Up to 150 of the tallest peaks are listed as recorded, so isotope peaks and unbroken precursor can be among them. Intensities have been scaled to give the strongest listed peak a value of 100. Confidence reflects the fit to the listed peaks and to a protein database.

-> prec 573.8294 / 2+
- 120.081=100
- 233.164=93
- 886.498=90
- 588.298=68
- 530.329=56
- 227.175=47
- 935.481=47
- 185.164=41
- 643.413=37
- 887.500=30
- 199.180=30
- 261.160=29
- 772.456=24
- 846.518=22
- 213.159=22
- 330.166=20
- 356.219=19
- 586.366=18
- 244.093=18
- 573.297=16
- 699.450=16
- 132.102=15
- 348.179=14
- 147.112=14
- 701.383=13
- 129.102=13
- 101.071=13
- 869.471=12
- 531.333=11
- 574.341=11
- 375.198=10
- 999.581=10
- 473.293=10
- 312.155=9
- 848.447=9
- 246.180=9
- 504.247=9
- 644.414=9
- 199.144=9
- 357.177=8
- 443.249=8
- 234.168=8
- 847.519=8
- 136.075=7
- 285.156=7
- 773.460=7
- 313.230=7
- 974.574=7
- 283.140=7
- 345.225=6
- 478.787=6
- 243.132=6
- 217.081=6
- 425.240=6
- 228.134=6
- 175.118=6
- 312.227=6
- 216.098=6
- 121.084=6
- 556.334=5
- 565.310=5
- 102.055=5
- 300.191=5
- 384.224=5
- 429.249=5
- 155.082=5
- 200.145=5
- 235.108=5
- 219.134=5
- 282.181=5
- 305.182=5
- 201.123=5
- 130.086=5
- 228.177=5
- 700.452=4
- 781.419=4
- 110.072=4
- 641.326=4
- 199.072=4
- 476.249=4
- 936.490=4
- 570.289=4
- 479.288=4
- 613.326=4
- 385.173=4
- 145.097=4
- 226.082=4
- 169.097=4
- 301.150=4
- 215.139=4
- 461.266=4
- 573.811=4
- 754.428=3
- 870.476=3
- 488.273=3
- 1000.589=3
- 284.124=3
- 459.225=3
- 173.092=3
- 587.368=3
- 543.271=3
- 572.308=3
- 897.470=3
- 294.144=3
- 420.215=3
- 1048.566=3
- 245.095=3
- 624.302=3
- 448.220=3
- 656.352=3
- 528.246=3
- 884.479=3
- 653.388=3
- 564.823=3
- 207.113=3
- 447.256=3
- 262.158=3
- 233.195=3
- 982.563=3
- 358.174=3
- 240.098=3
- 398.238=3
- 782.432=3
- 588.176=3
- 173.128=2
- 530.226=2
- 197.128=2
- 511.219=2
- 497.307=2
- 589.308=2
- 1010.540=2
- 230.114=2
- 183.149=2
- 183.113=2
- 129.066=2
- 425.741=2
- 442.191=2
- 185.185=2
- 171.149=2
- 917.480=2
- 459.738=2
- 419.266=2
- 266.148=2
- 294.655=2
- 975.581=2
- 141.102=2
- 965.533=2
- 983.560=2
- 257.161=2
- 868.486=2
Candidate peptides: {"FLNEIGGGIVK": "secure, 99%"}
Mods: none | Bond coverage: 7 of 10 | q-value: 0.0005 | Neutral mass: 1145.644 Da | Residues whose order the peaks leave open: G6-I9
Peak annotations:
* 147.112 = y1
* 246.180 = y2
* 530.329 = y6
* 643.413 = y7
* 772.456 = y8
* 886.498 = y9
* 999.581 = y10
* 261.160 = b2
* 375.198 = b3
* 504.247 = b4
* 129.102 = y1-H2O
* 130.086 = y1-NH3
* 868.486 = y9-H2O
* 869.471 = y9-NH3
* 982.563 = y10-NH3
* 358.174 = b3-NH3
* 233.164 = a2
* 476.249 = a4
* 564.823 = precursor-H2O++
* 565.310 = precursor-NH3++
* 185.164 = int IV-CO
* 213.159 = int IV
* 215.139 = int EI-CO
* 216.098 = int NE-CO
* 226.082 = int NE-H2O
* 228.134 = int LN
* 243.132 = int EI
* 244.093 = int NE
* 285.156 = int IGGG
* 357.177 = int LNE
* 102.055 = Imm-E
* 120.081 = Imm-F
* 121.084 = Imm-F iso1
* 234.168 = a2 iso1
* 245.095 = int NE iso1
* 531.333 = y6 iso1
* 644.414 = y7 iso1
* 773.460 = y8 iso1
* 870.476 = y9-NH3 iso1
* 887.500 = y9 iso1
* 983.560 = y10-NH3 iso1
* 1000.589 = y10 iso1

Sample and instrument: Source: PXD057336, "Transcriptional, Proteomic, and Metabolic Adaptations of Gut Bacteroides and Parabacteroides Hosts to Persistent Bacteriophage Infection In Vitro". Digestion of the proteins employed trypsin. Acquisition details: instrument Orbitrap Exploris 480, fragmentation HCD.